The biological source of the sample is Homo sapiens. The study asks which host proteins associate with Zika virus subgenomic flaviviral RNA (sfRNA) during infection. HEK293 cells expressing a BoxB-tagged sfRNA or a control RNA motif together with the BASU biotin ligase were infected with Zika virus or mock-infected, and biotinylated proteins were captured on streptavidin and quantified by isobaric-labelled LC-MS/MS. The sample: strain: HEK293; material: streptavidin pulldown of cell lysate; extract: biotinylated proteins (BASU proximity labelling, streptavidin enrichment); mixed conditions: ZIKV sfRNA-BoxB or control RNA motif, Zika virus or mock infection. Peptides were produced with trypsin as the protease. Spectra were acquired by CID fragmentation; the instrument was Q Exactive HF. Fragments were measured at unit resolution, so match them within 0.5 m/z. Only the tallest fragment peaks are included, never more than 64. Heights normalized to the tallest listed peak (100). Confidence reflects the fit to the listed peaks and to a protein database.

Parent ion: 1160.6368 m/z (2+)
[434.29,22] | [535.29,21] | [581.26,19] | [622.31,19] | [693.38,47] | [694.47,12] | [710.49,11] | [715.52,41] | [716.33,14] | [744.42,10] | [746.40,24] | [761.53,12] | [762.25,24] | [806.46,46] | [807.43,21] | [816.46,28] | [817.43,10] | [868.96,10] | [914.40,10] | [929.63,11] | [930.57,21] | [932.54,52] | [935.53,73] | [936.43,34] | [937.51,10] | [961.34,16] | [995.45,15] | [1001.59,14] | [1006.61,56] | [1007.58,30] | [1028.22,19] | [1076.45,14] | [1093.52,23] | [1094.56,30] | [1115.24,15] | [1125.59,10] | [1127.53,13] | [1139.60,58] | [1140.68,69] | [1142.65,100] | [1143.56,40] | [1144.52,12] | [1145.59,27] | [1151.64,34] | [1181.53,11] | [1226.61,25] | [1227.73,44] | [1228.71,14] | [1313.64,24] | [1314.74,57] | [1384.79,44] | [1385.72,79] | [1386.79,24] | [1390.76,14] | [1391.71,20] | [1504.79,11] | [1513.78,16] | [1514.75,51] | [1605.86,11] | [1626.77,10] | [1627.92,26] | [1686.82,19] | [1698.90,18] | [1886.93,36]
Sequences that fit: unidentified